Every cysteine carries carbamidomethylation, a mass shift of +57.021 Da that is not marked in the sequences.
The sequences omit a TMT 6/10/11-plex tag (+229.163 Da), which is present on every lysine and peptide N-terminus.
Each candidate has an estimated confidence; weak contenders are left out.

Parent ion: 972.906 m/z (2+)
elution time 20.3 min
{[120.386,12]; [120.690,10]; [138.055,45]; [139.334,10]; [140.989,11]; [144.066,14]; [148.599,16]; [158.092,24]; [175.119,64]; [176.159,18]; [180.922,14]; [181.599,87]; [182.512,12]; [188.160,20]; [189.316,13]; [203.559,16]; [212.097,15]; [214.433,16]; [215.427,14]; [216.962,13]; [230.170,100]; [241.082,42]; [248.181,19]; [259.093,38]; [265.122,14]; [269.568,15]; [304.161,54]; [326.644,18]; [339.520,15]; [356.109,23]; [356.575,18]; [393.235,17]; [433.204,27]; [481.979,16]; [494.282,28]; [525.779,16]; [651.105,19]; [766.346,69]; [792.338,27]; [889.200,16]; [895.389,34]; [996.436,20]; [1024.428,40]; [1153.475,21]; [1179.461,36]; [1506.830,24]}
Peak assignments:
175.119  y1
304.161  y2
433.204  y3
792.338  y6
1179.461  y9
393.235  b1
766.346  b4
895.389  b5
1024.428  b6
1153.475  b7
158.092  y1-NH3
494.282  a2
996.436  a6
230.170  intact tag
Hits:
  YEEDEEEETEEER (confidence 99%)
PTMs: only the fixed ones
Share of listed intensity explained: 46%
Backbone bonds with an ion: 8 of 12
Organism: Rattus norvegicus
Observed mass: 1943.797 Da

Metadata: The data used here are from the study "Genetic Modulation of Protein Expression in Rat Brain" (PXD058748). Organism of origin: Rattus norvegicus. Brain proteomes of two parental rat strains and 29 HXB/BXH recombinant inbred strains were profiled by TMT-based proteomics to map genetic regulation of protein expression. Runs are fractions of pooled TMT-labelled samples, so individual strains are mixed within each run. Experimental condition: material: whole brain. Proteolysis was carried out with trypsin. How were the spectra acquired? On Orbitrap Fusion, using HCD.